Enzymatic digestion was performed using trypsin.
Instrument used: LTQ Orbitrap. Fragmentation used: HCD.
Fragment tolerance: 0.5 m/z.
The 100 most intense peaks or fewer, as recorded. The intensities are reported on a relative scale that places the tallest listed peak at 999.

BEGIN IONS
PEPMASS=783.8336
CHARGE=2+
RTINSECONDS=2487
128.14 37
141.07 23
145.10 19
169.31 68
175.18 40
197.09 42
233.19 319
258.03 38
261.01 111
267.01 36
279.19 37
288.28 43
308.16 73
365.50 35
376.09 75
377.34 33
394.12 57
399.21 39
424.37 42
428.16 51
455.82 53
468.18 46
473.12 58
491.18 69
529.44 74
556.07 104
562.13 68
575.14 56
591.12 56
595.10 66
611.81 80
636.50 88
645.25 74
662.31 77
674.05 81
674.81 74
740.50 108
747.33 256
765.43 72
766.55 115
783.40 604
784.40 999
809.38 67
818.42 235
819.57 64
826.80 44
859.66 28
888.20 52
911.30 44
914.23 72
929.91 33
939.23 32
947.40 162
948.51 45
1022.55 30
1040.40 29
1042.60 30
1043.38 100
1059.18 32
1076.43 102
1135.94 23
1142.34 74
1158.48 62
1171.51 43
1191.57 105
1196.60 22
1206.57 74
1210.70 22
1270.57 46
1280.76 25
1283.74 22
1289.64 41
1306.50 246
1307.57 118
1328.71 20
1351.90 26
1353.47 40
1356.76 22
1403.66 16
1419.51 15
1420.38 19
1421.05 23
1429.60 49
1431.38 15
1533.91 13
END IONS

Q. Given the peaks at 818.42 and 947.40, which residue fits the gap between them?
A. The gap is 128.98, which matches glutamate (E), residue mass 129.04.

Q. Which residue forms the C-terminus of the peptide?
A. Residue: arginine (R).

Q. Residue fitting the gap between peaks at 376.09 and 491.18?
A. The residue matching the gap of 115.09 is aspartate (D), residue mass 115.03.

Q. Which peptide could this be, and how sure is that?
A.
  M[+15.9949]LDDEEATDNELR (confidence 0.99)

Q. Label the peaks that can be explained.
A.
| m/z | ion |
|---|---|
| 175.18 | y1 |
| 233.19 | a2 |
| 261.01 | b2 |
| 288.28 | y2 |
| 376.09 | b3 |
| 399.21 | y3-H2O |
| 473.12 | b4-H2O |
| 491.18 | b4 |
| 747.33 | y6 |
| 818.42 | y7 |
| 819.57 | y7 iso1 |
| 947.40 | y8 |
| 948.51 | y8 iso1 |
| 1076.43 | y9 |
| 1191.57 | y10 |
| 1306.50 | y11 |
| 1307.57 | y11 iso1 |
| 1419.51 | y12 |

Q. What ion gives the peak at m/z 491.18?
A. You are looking at b4 at m/z 491.18, which corresponds to the first 4 residues (MLDD), charge 1+.

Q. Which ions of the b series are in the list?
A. b2, b3 and b4.